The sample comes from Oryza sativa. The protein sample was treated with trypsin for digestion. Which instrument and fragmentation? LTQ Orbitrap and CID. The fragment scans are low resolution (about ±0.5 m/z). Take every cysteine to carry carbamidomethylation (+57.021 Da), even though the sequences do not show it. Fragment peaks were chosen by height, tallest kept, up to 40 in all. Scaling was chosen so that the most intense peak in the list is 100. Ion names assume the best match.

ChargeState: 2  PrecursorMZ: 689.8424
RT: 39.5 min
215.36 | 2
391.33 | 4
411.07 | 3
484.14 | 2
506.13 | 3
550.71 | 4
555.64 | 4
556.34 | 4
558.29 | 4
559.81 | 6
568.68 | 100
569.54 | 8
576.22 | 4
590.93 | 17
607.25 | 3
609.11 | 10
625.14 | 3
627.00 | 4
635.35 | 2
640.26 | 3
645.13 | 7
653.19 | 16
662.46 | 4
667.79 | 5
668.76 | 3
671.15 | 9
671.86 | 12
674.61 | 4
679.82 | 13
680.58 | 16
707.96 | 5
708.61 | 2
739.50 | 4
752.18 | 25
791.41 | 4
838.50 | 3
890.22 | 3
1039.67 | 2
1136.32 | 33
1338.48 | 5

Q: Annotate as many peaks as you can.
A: 506.13 = y4+, 653.19 = y5+, 752.18 = y6+, 1136.32 = y10+, 568.68 = y10++, 625.14 = y11++, 609.11 = b6-H2O+, 680.58 = p-H2O++

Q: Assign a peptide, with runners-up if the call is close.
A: EIPSTVVFDDEK (very strong, 99%)

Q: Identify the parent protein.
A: Os03g0322500 protein (Os03g0322500, B9F873), residues 27 to 38; it is shared, with other genes numbering 1.

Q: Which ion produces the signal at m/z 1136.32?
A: Assignment for m/z 1136.32: y10+, i.e. the last 10 residues (PSTVVFDDEK), charge 1+.

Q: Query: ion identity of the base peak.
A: Ion y10++ is the peak at m/z 568.68: the last 10 residues (PSTVVFDDEK), charge 2+.

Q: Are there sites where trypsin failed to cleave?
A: No missed sites.